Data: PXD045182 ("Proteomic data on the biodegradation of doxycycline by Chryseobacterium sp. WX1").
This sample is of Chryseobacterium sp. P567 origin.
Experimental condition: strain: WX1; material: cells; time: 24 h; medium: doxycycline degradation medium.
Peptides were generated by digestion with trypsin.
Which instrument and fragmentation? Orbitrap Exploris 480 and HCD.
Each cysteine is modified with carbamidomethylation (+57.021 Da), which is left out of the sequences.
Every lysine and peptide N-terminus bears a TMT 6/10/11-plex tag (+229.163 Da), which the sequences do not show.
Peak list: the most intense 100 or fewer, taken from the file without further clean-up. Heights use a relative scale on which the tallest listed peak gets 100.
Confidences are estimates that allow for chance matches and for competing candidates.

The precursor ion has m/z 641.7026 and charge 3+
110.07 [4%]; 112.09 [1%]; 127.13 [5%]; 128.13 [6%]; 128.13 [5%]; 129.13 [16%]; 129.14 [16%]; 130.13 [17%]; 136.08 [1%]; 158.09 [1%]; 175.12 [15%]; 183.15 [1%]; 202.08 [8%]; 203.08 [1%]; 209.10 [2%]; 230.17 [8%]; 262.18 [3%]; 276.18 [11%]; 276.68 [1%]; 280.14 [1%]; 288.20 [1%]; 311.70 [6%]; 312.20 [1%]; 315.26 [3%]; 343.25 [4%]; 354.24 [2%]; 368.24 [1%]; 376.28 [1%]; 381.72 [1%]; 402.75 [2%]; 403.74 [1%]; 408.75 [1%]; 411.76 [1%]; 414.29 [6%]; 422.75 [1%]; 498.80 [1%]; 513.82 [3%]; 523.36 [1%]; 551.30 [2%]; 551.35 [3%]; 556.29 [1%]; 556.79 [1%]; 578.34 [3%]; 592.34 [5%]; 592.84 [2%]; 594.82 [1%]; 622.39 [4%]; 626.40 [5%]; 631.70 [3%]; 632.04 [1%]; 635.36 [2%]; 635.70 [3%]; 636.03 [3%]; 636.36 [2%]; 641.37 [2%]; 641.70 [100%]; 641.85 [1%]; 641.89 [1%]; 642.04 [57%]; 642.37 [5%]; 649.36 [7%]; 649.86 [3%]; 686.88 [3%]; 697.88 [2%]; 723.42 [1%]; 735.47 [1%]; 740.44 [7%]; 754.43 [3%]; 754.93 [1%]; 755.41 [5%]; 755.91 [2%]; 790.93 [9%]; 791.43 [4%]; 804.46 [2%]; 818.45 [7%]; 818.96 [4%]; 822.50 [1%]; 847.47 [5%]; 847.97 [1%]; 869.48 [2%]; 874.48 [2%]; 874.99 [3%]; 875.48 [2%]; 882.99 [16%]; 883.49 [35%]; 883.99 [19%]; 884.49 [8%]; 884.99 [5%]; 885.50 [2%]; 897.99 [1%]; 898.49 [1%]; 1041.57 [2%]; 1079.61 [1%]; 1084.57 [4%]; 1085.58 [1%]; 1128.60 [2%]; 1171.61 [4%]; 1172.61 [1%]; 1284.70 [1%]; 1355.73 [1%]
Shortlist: no peptide assigned
Precursor neutral mass: 1922.086 Da